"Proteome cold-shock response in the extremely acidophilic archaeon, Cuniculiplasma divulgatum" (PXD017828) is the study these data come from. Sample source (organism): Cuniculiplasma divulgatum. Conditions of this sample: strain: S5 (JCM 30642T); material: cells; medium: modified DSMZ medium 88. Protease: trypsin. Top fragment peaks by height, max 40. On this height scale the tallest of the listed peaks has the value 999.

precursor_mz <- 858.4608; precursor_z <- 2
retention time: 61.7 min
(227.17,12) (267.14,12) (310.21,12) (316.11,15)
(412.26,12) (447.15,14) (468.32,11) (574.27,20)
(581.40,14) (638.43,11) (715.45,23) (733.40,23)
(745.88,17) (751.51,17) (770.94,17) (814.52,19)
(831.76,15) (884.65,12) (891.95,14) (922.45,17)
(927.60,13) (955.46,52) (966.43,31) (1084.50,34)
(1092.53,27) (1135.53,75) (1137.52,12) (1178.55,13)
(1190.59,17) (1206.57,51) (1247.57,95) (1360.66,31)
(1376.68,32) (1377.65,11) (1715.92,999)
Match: IIIGLAGIGDSTEATER
Posterior probability: 0.90
Chemical formula: C73H126N20O27; Precursor mass error: -1.8 ppm; Cleavages seen: 5 of 16; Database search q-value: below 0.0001; Protein match: Predicted hexokinase (CSP5_0150, A0A1N5SAV0); Position in protein: 68-84; Neutral mass: 1714.907 Da
Ion assignments: {"581.40": "b6", "638.43": "b7", "751.51": "b8", "1135.53": "y11", "1206.57": "y12", "1376.68": "y14", "1715.92": "precursor"}